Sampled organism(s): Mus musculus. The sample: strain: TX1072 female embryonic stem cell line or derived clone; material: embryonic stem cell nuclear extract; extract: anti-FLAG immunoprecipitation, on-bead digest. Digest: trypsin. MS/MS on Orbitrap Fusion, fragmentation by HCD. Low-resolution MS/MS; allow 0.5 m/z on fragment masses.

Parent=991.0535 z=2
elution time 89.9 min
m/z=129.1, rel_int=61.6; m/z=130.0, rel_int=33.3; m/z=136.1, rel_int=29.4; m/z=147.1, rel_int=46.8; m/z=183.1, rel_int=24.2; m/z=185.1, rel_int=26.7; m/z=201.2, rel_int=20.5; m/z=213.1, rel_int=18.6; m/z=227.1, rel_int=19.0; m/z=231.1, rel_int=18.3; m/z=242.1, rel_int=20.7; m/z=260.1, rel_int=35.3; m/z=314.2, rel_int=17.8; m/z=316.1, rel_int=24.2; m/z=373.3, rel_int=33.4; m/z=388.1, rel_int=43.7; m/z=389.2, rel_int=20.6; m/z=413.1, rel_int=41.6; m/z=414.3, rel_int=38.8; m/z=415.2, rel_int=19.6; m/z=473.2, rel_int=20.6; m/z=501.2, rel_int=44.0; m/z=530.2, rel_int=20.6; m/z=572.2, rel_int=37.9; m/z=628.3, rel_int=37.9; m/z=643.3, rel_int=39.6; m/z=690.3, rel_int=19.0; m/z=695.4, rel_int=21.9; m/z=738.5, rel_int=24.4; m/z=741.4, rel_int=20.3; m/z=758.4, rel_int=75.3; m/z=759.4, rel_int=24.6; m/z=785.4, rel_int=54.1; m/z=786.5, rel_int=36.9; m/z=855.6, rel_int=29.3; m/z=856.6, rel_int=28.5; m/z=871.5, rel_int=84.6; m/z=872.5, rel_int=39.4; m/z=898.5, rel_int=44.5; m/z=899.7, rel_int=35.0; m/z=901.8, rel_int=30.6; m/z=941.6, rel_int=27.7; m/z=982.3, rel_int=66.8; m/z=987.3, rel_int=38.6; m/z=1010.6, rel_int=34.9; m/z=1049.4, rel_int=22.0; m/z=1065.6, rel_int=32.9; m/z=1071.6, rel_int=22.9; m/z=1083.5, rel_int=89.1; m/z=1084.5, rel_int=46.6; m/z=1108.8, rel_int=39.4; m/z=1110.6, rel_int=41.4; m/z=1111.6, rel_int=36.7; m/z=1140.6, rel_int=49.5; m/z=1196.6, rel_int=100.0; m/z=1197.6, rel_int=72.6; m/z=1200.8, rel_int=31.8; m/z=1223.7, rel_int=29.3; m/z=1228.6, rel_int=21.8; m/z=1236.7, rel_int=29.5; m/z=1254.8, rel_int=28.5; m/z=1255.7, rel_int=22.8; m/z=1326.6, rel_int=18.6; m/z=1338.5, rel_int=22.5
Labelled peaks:
y1-H2O: 129.1
y1: 147.1
y2-H2O: 242.1
y2: 260.1
y3: 373.3
b5: 530.2
b6: 643.3
b7-NH3: 741.4
b7: 758.4
b7 isotope: 759.4
y7: 785.4
b8: 871.5
b8 isotope: 872.5
y8: 898.5
parent-H2O++: 982.3
b10: 1083.5
b10 isotope: 1084.5
y10: 1110.6
y10 isotope: 1111.6
b11: 1196.6
b11 isotope: 1197.6
y11: 1223.7
Match: GTSQRLDLPDLPLSDLLK
Confidence: confident
Next best: none in contention
Mods: none; Formula: C87H149N23O29; Theoretical neutral mass: 1980.0892 Da; Share of listed intensity explained: 47%; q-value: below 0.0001; From protein: Cytospin-B (Specc1, Q5SXY1); Order taken from the database: G1-R5, P9-D10, P12-D15